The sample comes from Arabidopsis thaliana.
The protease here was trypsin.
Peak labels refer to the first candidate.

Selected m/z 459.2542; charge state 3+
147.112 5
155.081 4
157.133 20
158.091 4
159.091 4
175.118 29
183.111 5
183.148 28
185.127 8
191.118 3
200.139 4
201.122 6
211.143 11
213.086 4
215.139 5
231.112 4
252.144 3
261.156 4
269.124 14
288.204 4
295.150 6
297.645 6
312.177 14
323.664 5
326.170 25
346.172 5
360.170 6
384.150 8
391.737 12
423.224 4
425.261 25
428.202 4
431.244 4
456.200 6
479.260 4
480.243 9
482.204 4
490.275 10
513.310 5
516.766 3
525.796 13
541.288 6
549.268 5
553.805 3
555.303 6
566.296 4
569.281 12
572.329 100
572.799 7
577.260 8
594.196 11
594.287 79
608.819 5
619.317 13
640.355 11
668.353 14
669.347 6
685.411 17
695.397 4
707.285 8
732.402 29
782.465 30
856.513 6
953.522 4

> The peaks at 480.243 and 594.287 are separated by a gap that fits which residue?
Observed 114.044, residue mass 114.043, matched to asparagine (N).

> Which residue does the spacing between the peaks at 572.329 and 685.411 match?
Gap of 113.082 observed, consistent with residue mass 113.084 for leucine or isoleucine (L/I).

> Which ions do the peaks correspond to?
internal PG 155.081 | y1-NH3 158.091 | y1 175.118 | a2 183.148 | b2 211.143 | internal DP 213.086 | internal LF 261.156 | internal PGN 269.124 | y2-NH3 295.150 | y2 312.177 | b3 326.170 | internal DPGN 384.150 | y6++ 391.737 | b4 423.224 | y3 425.261 | internal PGNPL 479.260 | b5 480.243 | y9++ 525.796 | y4-NH3 555.303 | y4 572.329 | b6-NH3 577.260 | b6 594.287 | y5 685.411 | y6 782.465 | y8 953.522

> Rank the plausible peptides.
PLDPGNPLFLHR (confidence 0.99)